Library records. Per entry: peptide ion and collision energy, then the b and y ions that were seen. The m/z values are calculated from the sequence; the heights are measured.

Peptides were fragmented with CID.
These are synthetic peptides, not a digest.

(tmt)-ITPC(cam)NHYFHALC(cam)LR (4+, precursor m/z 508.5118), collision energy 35
175.119[4] (y1),224.620[2] (y3(2+)),257.143[2] (y6(3+)),
281.163[5] (y4(2+)),288.203[6] (y2),306.166[1] (y7(3+)),
316.681[6] (y5(2+)),343.254[5] (b1),385.211[19] (y6(2+)),
406.206[11] (y9(3+)),444.302[37] (b2),448.234[72] (y3),
467.231[90] (b9(3+)),476.747[21] (b6(2+)),490.910[48] (b10(3+)),
497.564[20] (y11(3+)),528.605[4] (b11(3+)),529.915[17] (y12(3+)),
540.276[27] (y8(2+)),541.355[10] (b3),558.279[37] (b7(2+)),
561.318[71] (y4),563.598[10] (y13(3+)),581.948[7] (b12(3+)),
608.806[22] (y9(2+)),619.643[1] (b13(3+)),631.813[49] (b8(2+)),
632.355[100] (y5),665.827[23] (y10(2+)),700.343[66] (b9(2+)),
701.385[17] (b4),735.861[20] (b10(2+)),745.843[6] (y11(2+)),
769.414[6] (y6),792.403[4] (b11(2+)),794.369[3] (y12(2+)),
815.428[5] (b5),872.418[1] (b12(2+)),916.482[6] (y7),
1079.546[2] (y8),1115.551[1] (b7)

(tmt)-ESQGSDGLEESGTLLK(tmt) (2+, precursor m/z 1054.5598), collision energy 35
359.213[8] (b1),376.276[15] (y1),446.245[5] (b2),
489.360[12] (y2),574.303[8] (b3),602.444[7] (y3),
631.325[6] (b4),703.492[4] (y4),718.357[5] (b5),
760.513[9] (y5),833.384[100] (b6),847.545[22] (y6),
890.405[6] (b7),976.588[21] (y7),1003.489[13] (b8),
1105.630[12] (y8),1132.532[16] (b9),1218.714[3] (y9),
1261.575[15] (b10),1275.736[80] (y10),1348.607[5] (b11),
1390.763[5] (y11),1405.628[2] (b12),1477.795[3] (y12),
1506.676[4] (b13),1534.816[8] (y13),1619.760[6] (b14),
1732.844[11] (b15),1749.907[7] (y15)

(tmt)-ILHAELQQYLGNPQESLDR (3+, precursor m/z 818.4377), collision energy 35
290.146[2] (y2),297.202[3] (b3(2+)),332.721[2] (b4(2+)),
343.254[2] (b1),403.230[4] (y3),456.338[6] (b2),
490.262[14] (y4),564.786[2] (y10(2+)),593.397[7] (b3),
619.305[8] (y5),646.318[4] (y11(2+)),663.374[100] (b9(2+)),
664.434[60] (b4),719.916[61] (b10(2+)),747.363[3] (y6),
748.427[26] (b11(2+)),793.477[9] (b5),805.449[26] (b12(2+)),
830.918[1] (y14(2+)),844.416[65] (y7),853.975[2] (b13(2+)),
906.561[12] (b6),958.459[25] (y8),999.487[4] (y17(2+)),
1015.480[79] (y9),1034.620[11] (b7),1056.029[1] (y18(2+)),
1082.584[2] (b17(2+)),1128.564[32] (y10),1140.097[6] (b18(2+)),
1162.678[5] (b8),1291.628[15] (y11),1325.741[3] (b9),
1419.686[6] (y12),1438.826[1] (b10),1495.847[1] (b11),
1547.745[1] (y13),1609.890[3] (b12)

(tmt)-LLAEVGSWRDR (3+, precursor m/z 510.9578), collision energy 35
175.119[15] (y1),290.146[3] (y2),316.667[2] (y4(2+)),
343.254[6] (b1),360.183[2] (y5(2+)),388.694[3] (y6(2+)),
438.228[92] (y7(2+)),456.338[8] (b2),527.375[12] (b3),
538.268[3] (y9(2+)),594.810[9] (y10(2+)),621.364[7] (b9(2+)),
656.418[58] (b4),678.877[100] (b10(2+)),719.358[2] (y5),
755.486[4] (b5),776.380[1] (y6),812.508[3] (b6),
899.540[1] (b7)

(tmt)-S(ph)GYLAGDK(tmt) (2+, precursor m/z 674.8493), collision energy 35
376.276[100] (y1),397.169[19] (b1),454.190[4] (b2),
491.303[8] (y2),548.324[36] (y3),617.253[76] (b3),
619.361[42] (y4),730.337[25] (b4),732.445[26] (y5),
801.375[23] (b5),858.396[4] (b6),895.509[7] (y6),
952.530[42] (y7),973.423[56] (b7)

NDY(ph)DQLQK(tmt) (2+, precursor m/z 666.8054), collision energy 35
230.077[10] (b2),373.242[3] (y4(2+)),376.276[94] (y1),
430.756[2] (y5(2+)),473.107[21] (b3),504.334[93] (y2),
552.270[8] (y6(2+)),588.134[23] (b4),609.784[12] (y7(2+)),
617.418[100] (y3),716.192[23] (b5),745.477[15] (y4),
829.276[40] (b6),860.504[27] (y5),957.335[31] (b7),
1103.534[8] (y6)

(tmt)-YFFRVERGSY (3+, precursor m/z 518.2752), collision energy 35
182.081[20] (y1),393.234[40] (b1),422.239[80] (b4(2+)),
482.236[60] (y4),536.295[80] (b6(2+)),540.302[100] (b2),
580.796[40] (y9(2+)),611.278[60] (y5),686.372[20] (b9(2+)),
687.370[40] (b3),710.347[100] (y6)

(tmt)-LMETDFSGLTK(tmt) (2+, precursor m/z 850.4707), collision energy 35
343.254[18] (b1),376.276[16] (y1),474.295[14] (b2),
477.323[15] (y2),590.407[6] (y3),603.337[27] (b3),
647.429[17] (y4),704.385[9] (b4),734.461[21] (y5),
819.412[100] (b5),881.529[72] (y6),966.480[14] (b6),
996.556[16] (y7),1053.512[12] (b7),1097.604[27] (y8),
1110.534[8] (b8),1223.618[12] (b9),1226.647[15] (y9),
1324.666[7] (b10),1357.687[24] (y10)